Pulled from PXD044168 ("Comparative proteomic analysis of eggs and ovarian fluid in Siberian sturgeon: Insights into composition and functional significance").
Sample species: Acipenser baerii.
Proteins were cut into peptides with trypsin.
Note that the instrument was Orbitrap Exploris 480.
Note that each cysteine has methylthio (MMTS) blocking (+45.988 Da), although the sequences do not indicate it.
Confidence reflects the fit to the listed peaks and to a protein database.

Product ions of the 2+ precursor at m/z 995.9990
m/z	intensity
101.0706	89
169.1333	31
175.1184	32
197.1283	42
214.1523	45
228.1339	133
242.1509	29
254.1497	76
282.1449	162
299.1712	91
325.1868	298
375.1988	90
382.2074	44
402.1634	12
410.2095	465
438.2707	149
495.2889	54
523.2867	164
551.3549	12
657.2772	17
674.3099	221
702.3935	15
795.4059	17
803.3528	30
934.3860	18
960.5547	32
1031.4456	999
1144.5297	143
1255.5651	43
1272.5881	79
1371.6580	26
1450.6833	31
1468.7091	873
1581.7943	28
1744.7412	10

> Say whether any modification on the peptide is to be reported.
Yes, this peptide carries cyclisation to pyroglutamate on the N-terminus.

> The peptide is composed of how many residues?
It contains 18 residues.

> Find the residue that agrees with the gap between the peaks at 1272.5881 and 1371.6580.
Difference 99.0699, in line with valine (V) (residue mass 99.0684).

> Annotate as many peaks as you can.
101.0706: Imm-Q | 169.1333: internal PV-CO | 175.1184: y1 | 197.1283: internal PV | 228.1339: internal VQ | 242.1509: internal QI | 254.1497: a3 | 282.1449: b3 | 299.1712: internal AVQ | 325.1868: internal PVQ | 375.1988: y3 | 438.2707: internal VQIP | 495.2889: a5 | 523.2867: b5 | 657.2772: y6-NH3 | 674.3099: y6 | 803.3528: y7 | 934.3860: y8 | 960.5547: b9 | 1031.4456: y9 | 1144.5297: y10 | 1255.5651: y11-NH3 | 1272.5881: y11 | 1371.6580: y12 | 1468.7091: y13 | 1581.7943: y14

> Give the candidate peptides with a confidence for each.
(pyro)-QAVQIPVQIPMEPSDAER
Conf.: 0.99